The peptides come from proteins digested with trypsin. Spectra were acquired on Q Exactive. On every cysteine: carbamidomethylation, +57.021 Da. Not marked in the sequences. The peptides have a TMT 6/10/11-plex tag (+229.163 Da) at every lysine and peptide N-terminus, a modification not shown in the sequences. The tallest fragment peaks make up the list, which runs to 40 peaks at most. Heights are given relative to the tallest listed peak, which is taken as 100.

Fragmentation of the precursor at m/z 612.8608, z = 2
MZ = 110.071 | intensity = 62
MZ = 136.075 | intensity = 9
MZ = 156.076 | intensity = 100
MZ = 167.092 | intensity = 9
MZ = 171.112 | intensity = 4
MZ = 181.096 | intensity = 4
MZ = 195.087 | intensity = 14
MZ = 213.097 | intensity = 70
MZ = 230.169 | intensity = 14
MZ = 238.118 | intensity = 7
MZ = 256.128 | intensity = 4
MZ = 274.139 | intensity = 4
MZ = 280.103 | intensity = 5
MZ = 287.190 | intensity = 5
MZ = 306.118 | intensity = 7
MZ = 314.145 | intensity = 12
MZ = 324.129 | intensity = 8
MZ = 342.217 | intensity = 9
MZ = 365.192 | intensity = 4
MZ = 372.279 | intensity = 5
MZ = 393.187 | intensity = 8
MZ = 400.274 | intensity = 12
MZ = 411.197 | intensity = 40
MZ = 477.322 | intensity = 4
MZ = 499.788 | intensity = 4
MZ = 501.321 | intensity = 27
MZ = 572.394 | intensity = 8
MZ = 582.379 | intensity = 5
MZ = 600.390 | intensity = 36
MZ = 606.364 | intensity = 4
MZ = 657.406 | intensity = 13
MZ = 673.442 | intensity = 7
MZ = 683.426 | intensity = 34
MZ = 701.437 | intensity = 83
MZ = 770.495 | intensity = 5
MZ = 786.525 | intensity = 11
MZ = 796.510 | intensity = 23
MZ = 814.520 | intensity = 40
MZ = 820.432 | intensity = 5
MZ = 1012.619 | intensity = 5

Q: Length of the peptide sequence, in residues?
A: Residue count: 10.

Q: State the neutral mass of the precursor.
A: 1223.707 Da [(m/z − 1.00728) × 2].

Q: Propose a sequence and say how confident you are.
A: GLTVTLPTGH [99%]

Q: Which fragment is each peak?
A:
156.076 → y1
701.437 → b5
213.097 → y2
110.071 → H immonium
411.197 → y4
814.520 → b6
600.390 → b4
683.426 → b5-H2O
501.321 → b3
796.510 → b6-H2O
195.087 → y2-H2O
230.169 → intact tag
314.145 → y3
400.274 → b2
786.525 → a6
572.394 → a4
393.187 → y4-H2O
673.442 → a5
238.118 → PTG-H2O internal
287.190 → b1
582.379 → b4-H2O
372.279 → a2
1012.619 → b8
256.128 → PTG internal

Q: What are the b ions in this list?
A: b1, b2, b3, b4, b5, b6 and b8.

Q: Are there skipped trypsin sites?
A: Zero missed sites.

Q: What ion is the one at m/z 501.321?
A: m/z 501.321 corresponds to b3, i.e. the first 3 residues (GLT), charge 1+.

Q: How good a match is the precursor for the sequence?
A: Theoretical m/z = 612.8611, thus error = -0.5 ppm.